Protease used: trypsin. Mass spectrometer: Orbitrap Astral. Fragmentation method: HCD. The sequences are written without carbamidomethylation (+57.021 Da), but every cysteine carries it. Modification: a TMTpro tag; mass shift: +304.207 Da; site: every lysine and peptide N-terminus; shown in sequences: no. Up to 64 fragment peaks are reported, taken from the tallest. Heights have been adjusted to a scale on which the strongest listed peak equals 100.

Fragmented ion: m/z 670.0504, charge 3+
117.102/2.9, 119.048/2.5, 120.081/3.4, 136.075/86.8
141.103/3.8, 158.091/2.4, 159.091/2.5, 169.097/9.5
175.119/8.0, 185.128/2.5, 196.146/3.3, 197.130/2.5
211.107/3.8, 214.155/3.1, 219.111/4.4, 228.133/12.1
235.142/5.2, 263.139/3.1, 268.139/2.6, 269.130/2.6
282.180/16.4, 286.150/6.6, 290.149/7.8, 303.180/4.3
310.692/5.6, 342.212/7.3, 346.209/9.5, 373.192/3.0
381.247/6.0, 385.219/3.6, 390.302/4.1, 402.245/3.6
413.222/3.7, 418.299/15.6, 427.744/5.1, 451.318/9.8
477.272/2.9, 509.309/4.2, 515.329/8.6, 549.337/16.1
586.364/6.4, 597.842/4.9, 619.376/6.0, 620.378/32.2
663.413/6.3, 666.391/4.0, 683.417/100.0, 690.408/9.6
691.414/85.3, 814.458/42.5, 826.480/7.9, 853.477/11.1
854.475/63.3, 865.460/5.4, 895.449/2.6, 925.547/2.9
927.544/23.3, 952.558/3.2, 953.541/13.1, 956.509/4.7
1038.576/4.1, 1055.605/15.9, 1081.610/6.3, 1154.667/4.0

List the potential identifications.
LMAAYVQLMPALVQR (prob. 99%)

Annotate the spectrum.
m/z 136.075: Y immonium
m/z 141.103: int PA-CO
m/z 158.091: y1-NH3
m/z 169.097: int PA
m/z 175.119: y1
m/z 185.128: int AL
m/z 228.133: int VQ
m/z 235.142: int YV-CO
m/z 263.139: int YV
m/z 282.180: int PAL
m/z 286.150: y2-NH3
m/z 303.180: y2
m/z 342.212: y6^2+
m/z 373.192: int QLM
m/z 381.247: int PALV
m/z 385.219: y3-NH3
m/z 390.302: a1
m/z 402.245: y3
m/z 413.222: int LMPA
m/z 418.299: b1
m/z 509.309: int PALVQ
m/z 515.329: y4
m/z 549.337: b2
m/z 586.364: y5
m/z 620.378: b3
m/z 663.413: a4
m/z 666.391: y6-NH3
m/z 683.417: y6
m/z 691.414: b4
m/z 814.458: y7
m/z 826.480: a5
m/z 854.475: b5
m/z 925.547: a6
m/z 927.544: y8
m/z 953.541: b6
m/z 1038.576: y9-NH3
m/z 1055.605: y9
m/z 1081.610: b7
m/z 1154.667: y10

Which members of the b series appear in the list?
b1, b2, b3, b4, b5, b6 and b7.

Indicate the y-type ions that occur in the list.
y1, y2, y3, y4, y5, y6, y7, y8, y9 and y10.

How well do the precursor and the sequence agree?
That is an error of -2.0 ppm, since the calculated m/z is 670.0517.

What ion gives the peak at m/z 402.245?
The peak at m/z 402.245 is the ion y3, which here means the last 3 residues (VQR), charge 1+.